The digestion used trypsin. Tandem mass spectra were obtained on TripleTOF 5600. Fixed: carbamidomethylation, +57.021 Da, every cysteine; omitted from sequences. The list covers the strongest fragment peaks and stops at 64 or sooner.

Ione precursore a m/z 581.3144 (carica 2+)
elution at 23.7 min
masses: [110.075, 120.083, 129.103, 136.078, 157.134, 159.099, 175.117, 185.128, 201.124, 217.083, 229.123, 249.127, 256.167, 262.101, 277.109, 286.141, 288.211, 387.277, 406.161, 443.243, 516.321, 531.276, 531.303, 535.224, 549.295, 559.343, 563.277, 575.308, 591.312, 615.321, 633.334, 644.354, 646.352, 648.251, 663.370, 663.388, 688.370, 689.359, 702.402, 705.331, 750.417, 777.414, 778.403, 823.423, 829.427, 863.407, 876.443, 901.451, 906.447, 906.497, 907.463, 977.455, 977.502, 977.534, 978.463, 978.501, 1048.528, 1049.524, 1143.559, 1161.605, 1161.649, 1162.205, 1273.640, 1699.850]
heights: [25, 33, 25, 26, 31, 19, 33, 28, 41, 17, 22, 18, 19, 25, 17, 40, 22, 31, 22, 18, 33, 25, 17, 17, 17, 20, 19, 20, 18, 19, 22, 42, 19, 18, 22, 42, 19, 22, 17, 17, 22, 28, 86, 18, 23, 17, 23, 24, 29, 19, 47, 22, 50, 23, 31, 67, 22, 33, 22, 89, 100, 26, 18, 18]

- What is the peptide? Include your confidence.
  LAAENFELVR
P(correct): 99%

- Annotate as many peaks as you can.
  120.083 = immonium F, 157.134 = a2, 175.117 = y1, 185.128 = b2, 256.167 = b3, 387.277 = y3, 516.321 = y4, 646.352 = y5-NH3, 663.388 = y5, 777.414 = y6, 977.502 = y8, 1048.528 = y9

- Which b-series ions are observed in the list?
  b2 and b3.

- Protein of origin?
  Paramyosin (TcWFU_010237, A0ABR4QU26, Taenia crassiceps), residues 294 to 303 (not unique: other genes encoding it, 2).